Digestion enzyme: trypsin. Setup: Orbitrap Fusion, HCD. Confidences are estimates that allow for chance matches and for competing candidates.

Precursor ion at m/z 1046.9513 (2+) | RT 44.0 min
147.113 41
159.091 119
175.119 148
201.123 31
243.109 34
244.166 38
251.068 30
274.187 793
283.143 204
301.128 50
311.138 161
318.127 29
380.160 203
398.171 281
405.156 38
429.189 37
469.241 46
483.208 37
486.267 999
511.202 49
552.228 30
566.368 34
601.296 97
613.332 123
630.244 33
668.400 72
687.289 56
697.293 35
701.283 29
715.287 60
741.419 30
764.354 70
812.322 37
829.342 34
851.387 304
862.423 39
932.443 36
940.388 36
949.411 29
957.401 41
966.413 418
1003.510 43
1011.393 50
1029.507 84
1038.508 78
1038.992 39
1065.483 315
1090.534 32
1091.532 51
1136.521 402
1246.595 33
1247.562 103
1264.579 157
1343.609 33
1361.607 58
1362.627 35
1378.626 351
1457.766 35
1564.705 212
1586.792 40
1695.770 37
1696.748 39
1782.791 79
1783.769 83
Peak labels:
159.091 immonium W
175.119 y(1)
243.109 int(NQ)
274.187 y(2)
283.143 a(2)
301.128 int(WN)
311.138 b(2)
318.127 int(MW)
380.160 b(3)-18
398.171 b(3)
405.156 int(SMW)
429.189 int(WNQ)
469.241 y(4)-17
486.267 y(4)
511.202 b(4)-18
552.228 int(FSMW)
601.296 y(5)
715.287 b(5)
764.354 y(6)
829.342 b(6)
851.387 y(7)
957.401 b(7)
966.413 y(8)
1011.393 b(8)-17
1065.483 y(9)
1136.521 y(10)
1247.562 y(11)-17
1264.579 y(11)
1361.607 y(12)-17
1378.626 y(12)
1564.705 y(13)
1782.791 y(15)
Rank 1: YFSMWNQAVDSYDPDVR (prob. 0.99)
Elemental formula: C94H129N23O30S; Error: -5.5 ppm; Explained intensity: 81%; Neutral mass: 2091.888 Da; Order taken from the database: Y1-F2, P14-D15